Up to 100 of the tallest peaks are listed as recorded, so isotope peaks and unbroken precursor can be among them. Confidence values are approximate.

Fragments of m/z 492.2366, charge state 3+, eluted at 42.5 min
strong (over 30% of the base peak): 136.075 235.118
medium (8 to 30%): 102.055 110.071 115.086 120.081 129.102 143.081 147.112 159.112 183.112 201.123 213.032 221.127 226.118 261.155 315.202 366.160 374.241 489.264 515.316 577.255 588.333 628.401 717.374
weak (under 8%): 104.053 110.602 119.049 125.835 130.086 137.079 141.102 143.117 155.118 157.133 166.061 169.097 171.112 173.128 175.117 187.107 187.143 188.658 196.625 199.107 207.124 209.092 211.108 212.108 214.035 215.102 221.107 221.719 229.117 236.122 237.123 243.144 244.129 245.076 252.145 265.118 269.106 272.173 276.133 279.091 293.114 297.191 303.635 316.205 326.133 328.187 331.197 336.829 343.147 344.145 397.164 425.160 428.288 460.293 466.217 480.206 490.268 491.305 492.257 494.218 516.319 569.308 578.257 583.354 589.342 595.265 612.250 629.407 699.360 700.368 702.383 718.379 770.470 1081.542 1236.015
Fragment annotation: 147.112 = y(1), 261.155 = y(2), 374.241 = y(3), 489.264 = y(4), 588.333 = y(5), 717.374 = y(6), 235.118 = b(2), 366.160 = b(3), 494.218 = b(4), 595.265 = b(5), 129.102 = y(1)-H2O, 130.086 = y(1)-NH3, 243.144 = y(2)-H2O, 244.129 = y(2)-NH3, 699.360 = y(6)-H2O, 577.255 = b(5)-H2O, 207.124 = a(2), 187.107 = int(VD-CO), 201.123 = int(EV-CO), 211.108 = int(EV-H2O), 215.102 = int(VD), 229.117 = int(EV), 237.123 = int(TY-CO), 265.118 = int(TY), 269.106 = int(HM), 293.114 = int(YE), 326.133 = int(EVD-H2O), 328.187 = int(VDL), 344.145 = int(EVD), 397.164 = int(HMQ), 102.055 = imm. E, 104.053 = imm. M, 110.071 = imm. H, 136.075 = imm. Y, 137.079 = imm. Y iso1, 236.122 = b(2) iso1, 490.268 = y(4) iso1, 578.257 = b(5)-H2O iso1, 700.368 = y(6)-H2O iso1, 718.379 = y(6) iso1
Putative IDs:
1. PHMQTYEVDLNK | 99%
PTMs: none; Precursor error: -2.9 ppm; Bond coverage: 10 of 11; From protein: Succinate dehydrogenase [ubiquinone] iron-sulfur subunit, mitochondrial (SDHB, P21912); Protein positions: 56-67; Protein's organism: Homo sapiens

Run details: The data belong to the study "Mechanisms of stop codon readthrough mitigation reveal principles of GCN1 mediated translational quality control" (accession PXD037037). The study covers Caenorhabditis elegans and Homo sapiens. The peptides come from proteins digested with trypsin. Instrument: Q Exactive HF; fragmentation: HCD.